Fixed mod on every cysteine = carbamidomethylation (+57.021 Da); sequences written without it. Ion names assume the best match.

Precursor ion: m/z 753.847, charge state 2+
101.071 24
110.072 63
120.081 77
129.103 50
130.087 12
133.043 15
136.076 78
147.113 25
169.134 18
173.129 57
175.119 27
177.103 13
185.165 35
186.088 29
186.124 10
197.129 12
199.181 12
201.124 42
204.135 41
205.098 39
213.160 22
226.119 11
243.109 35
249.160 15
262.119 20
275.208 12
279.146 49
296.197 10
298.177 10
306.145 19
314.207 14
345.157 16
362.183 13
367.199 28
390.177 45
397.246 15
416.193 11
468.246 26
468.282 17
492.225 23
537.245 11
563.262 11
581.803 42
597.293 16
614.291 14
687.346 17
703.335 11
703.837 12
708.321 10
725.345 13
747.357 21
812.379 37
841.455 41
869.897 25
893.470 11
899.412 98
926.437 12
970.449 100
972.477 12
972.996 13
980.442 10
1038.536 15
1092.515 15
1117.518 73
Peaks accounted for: 147.113: y1 | 204.135: y2 | 367.199: y3 | 468.246: y4 | 597.293: y5 | 725.345: y6 | 812.379: y7 | 899.412: y8 | 970.449: y9 | 1117.518: y10 | 205.098: b2 | 262.119: b3 | 390.177: b4 | 537.245: b5 | 129.103: y1-H2O | 130.087: y1-NH3 | 186.124: y2-H2O | 708.321: y6-NH3 | 614.291: y11-H2O 2+ | 177.103: a2 | 362.183: a4 | 186.088: int GQ | 243.109: int GGQ | 306.145: int FAS | 101.071: imm Q | 120.081: imm F | 136.076: imm Y
Call: FGGQFASSQETYGK
Conf.: 99%
PTMs: none; Monoisotopic mass: 1505.6787 Da; Matched intensity: 55%; Source protein: tRNA (guanine(10)-N(2))-methyltransferase TRMT11 (TRMT11, Q7Z4G4); Protein positions: 33-46; Taxon: Homo sapiens; Order not shown by the fragments: F1-G2

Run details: Sample origin: Homo sapiens. Conditions of this sample: material: bladder tissue; method: LC-MS/MS, Q Exactive HF. Frag. method: HCD.